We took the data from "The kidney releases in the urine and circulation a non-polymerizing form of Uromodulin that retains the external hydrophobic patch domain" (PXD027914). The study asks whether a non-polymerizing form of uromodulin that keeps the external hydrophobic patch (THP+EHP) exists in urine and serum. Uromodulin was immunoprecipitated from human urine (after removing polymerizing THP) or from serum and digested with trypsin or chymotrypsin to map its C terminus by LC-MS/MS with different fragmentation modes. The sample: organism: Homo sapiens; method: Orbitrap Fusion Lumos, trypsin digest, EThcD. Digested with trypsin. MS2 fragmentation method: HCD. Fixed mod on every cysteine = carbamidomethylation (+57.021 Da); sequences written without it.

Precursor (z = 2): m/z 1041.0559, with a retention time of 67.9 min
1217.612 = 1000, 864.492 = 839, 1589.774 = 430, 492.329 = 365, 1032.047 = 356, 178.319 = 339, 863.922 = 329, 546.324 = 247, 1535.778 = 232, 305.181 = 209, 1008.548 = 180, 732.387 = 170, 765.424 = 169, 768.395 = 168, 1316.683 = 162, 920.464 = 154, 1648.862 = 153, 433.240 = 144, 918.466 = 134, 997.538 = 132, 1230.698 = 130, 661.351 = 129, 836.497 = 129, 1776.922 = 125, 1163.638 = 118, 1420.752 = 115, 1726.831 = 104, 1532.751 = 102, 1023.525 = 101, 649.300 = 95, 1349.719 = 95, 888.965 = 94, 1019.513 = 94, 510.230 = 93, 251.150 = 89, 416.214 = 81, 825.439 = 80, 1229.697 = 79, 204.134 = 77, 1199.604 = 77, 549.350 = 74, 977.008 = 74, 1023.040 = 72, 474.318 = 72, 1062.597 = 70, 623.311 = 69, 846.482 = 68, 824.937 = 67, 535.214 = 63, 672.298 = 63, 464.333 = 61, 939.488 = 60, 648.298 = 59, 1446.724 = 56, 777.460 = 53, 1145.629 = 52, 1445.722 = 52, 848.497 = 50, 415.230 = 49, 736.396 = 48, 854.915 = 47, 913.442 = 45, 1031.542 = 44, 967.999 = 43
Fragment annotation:
mz,ion
204.134,y2
305.181,y3
433.240,y4
546.324,y5
661.351,y6
732.387,y7
918.466,y8
1019.513,y9
1217.612,y11
1316.683,y12
1445.722,y13
1532.751,y14
1589.774,y15
1726.831,y16
863.922,y16++
920.464,y17++
977.008,y18++
492.329,b4
549.350,b5
765.424,b7
864.492,b8
1062.597,b10
1163.638,b11
1349.719,b12
1420.752,b13
1535.778,b14
768.395,b14++
1648.862,b15
824.937,b15++
1776.922,b16
888.965,b16++
939.488,b17++
967.999,b18++
415.230,y4-H2O
416.214,y4-NH3
1199.604,y11-H2O
854.915,y16-H2O++
474.318,b4-H2O
846.482,b8-H2O
1145.629,b11-H2O
464.333,a4
836.497,a8
1032.047,parent-H2O++
251.150,int(LH)
672.298,int(PTTWAD)
825.439,b15++ isotope
1446.724,y13 isotope
Possible peptides:
1) KLLHGSEVPTTWADLQTGK (99%)
Chemical formula: C93H149N25O29; Calculated mass: 2080.0953 Da; Bonds covered: 17 of 18; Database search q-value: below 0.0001; Observed mass: 2080.097 Da; Residues the ladder does not order: P9-T10